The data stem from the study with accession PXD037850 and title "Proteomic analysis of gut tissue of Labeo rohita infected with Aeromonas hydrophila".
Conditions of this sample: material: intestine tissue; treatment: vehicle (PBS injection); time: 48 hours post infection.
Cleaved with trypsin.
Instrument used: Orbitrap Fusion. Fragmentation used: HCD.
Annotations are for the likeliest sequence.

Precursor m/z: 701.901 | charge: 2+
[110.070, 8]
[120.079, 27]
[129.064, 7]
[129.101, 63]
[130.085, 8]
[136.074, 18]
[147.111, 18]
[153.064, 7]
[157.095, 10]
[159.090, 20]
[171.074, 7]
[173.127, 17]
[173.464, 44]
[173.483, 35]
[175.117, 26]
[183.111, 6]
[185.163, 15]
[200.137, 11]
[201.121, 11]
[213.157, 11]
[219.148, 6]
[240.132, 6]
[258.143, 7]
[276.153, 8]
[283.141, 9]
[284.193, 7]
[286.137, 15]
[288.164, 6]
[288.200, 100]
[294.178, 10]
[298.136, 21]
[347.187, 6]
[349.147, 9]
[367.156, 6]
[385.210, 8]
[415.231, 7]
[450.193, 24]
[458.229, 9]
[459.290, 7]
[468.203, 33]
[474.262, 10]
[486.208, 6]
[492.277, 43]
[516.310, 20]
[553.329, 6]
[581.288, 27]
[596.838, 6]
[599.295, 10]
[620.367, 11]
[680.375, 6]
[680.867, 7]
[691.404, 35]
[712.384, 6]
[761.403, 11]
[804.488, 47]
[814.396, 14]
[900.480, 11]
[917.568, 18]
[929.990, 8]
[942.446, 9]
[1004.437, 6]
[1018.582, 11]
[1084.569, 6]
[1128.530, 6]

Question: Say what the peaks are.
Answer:
147.111 y1
294.178 y2
492.277 y4
620.367 y5
691.404 y6
804.488 y7
917.568 y8
459.290 y8(2+)
553.329 y10(2+)
596.838 y11(2+)
298.136 b3
486.208 b5
599.295 b6
712.384 b7
129.101 y1-H2O
130.085 y1-NH3
474.262 y4-H2O
367.156 b4-H2O
468.203 b5-H2O
581.288 b6-H2O
183.111 a2
120.079 imm. F

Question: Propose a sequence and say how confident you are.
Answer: (-17.03)-QVSSTLLAKPTFK (confidence 99%)

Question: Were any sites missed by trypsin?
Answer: No missed sites.